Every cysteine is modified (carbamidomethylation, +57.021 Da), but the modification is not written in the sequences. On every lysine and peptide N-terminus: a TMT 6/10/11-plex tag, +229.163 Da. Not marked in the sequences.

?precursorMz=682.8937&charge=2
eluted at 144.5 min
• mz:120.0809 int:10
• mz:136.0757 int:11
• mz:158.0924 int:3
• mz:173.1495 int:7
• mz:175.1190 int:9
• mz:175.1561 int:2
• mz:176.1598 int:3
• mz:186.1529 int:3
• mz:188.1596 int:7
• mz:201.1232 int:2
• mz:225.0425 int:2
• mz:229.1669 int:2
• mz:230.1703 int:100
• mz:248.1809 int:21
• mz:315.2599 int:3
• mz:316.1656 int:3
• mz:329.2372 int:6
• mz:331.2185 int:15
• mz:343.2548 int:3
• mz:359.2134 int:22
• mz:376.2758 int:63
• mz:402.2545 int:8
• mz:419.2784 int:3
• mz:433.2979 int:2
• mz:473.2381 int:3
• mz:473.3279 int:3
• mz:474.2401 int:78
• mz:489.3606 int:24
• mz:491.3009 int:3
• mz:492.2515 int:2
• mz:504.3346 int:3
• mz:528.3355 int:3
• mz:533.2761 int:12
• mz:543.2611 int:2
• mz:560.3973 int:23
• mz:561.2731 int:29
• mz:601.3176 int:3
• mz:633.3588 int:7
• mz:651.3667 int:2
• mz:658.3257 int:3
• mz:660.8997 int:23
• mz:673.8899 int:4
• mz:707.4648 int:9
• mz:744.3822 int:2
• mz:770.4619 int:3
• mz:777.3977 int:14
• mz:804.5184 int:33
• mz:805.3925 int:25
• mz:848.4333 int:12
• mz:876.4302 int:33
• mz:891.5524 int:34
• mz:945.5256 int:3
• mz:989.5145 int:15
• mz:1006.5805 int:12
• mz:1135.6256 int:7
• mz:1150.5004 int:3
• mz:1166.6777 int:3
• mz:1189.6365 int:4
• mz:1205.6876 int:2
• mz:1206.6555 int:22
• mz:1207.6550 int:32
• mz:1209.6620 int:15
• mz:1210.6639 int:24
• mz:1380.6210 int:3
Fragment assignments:
y1 376.2758
y2 489.3606
y3 560.3973
y4 707.4648
y5 804.5184
y6 891.5524
y7 1006.5805
b1 359.2134
b2 474.2401
b3 561.2731
b4 658.3257
b5 805.3925
b6 876.4302
b7 989.5145
b3-H2O 543.2611
a1 331.2185
a3 533.2761
a5 777.3977
a6 848.4333
precursor-H2O++ 673.8899
internal-PFA 316.1656
immonium F 120.0809
tag ion 230.1703
Possible peptides:
- EDSPFALK	0.99
Error: -1.8 ppm
Bonds covered: 7 of 7
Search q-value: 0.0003
Protein: Pregnancy zone protein (PZP, P20742)
Organism: Homo sapiens
Residues whose order the peaks leave open: none

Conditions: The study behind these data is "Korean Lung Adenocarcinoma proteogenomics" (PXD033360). The sample originates from Homo sapiens. Sample details: material: lung tissue; clinical group: never-smoker lung adenocarcinoma without EGFR or ALK alteration; extract: tryptic peptides, high-pH reversed-phase fraction, global proteome; fraction: 15. For digestion, trypsin was used. Spectra were recorded on Q Exactive using HCD fragmentation.